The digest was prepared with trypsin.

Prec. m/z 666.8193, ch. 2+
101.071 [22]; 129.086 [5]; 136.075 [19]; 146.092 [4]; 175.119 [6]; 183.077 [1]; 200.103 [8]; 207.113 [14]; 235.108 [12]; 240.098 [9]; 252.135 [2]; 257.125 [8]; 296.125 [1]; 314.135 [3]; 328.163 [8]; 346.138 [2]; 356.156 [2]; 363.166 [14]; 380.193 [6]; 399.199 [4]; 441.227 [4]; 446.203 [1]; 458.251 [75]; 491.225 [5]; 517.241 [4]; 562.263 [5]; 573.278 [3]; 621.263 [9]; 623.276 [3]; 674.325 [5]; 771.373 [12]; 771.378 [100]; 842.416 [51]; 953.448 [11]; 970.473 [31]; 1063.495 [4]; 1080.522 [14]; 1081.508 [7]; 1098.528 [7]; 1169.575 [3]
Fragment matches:
m/z 175.12: y1 +R
m/z 458.25: y3 +PW
m/z 573.28: y4 +D
m/z 674.33: y5 +T
m/z 771.38: y6 +P
m/z 842.42: y7 +A
m/z 970.47: y8 +Q
m/z 1098.53: y9 +Q
m/z 1169.58: y10 +A
m/z 235.11: b2 +YA
m/z 363.17: b3 +Q
m/z 491.23: b4 +Q
m/z 562.26: b5 +A
m/z 441.23: y3-NH3
m/z 953.45: y8-NH3
m/z 1080.52: y9-H2O
m/z 1081.51: y9-NH3
m/z 346.14: b3-NH3
m/z 207.11: a2
m/z 200.10: int AQ
m/z 257.13: int QQ
m/z 296.13: int PTD-H2O
m/z 314.14: int PTD
m/z 328.16: int AQQ
m/z 399.20: int AQQA
m/z 101.07: Q immonium
m/z 136.08: Y immonium
Suggested sequence: YAQQAPTDPWR (confidence 0.99)
Mods: none; Elemental formula: C60H85N17O18; Mass error: -1.4 ppm; Matched intensity: 88%